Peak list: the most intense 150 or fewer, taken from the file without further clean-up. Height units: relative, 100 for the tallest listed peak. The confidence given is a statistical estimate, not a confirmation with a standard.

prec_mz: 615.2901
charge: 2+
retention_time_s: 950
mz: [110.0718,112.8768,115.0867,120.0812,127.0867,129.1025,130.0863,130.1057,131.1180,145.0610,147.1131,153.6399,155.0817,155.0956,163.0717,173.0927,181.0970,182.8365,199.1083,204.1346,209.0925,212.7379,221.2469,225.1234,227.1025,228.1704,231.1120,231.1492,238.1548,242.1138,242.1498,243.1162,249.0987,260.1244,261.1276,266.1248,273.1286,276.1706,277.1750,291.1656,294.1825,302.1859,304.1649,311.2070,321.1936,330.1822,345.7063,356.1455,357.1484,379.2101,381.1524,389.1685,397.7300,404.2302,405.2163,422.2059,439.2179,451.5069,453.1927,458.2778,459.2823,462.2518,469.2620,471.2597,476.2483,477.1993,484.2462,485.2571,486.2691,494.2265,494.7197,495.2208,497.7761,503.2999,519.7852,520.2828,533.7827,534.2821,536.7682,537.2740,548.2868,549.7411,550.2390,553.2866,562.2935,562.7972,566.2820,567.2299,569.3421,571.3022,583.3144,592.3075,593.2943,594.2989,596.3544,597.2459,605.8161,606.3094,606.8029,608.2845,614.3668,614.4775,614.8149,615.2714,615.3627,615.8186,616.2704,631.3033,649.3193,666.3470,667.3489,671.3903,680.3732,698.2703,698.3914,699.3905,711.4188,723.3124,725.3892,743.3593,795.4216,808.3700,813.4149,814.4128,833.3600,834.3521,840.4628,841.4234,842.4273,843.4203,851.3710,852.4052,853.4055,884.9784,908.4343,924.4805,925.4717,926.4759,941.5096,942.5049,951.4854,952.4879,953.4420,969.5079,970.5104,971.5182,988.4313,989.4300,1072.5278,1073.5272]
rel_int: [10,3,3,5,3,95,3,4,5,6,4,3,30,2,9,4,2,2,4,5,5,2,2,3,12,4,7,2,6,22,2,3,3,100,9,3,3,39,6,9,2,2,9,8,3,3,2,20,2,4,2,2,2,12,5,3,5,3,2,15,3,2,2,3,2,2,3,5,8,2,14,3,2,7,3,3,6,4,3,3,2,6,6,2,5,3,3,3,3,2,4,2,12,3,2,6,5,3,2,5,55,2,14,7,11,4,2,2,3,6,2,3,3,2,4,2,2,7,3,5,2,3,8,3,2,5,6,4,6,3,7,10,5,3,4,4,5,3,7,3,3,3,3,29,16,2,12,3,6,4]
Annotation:
147.1131: y1 +K
204.1346: y2 +G
291.1656: y3 +S
422.2059: y4 +M
608.2845: y5 +W
723.3124: y6 +D
851.3710: y7 +Q
988.4313: y8 +H
494.7197: y8^2+
242.1498: b2 +IQ
379.2101: b3 +H
808.3700: b6 +QDW
129.1025: y1-H2O
130.0863: y1-NH3
833.3600: y7-H2O
834.3521: y7-NH3
549.7411: y9-H2O^2+
225.1234: b2-NH3
110.0718: H immonium
130.1057: y1-H2O 13C
495.2208: y8^2+ 13C
550.2390: y9-H2O^2+ 13C
989.4300: y8 13C
Call: IQHQDWMSGK
Match confidence: probable
Alternative assignments: none
Modifications: none; Monoisotopic mass: 1228.5659 Da; Mass error: -0.2 ppm; Bonds covered: 8 of 9; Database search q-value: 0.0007; Cleavage: one end was not made by the enzyme

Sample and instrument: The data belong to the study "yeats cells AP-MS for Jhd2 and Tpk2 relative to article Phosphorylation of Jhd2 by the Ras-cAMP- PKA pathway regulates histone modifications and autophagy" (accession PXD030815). The sample comes from Saccharomyces cerevisiae. The sample: material: affinity-purified protein complexes from cell lysate; medium: YPD rich medium; time: grown to OD600 1.0; extract: anti-FLAG or IgG bead affinity purification, on-bead trypsin digest. Proteolysis was carried out with trypsin. Spectra were acquired by HCD fragmentation; the instrument was Q Exactive HF.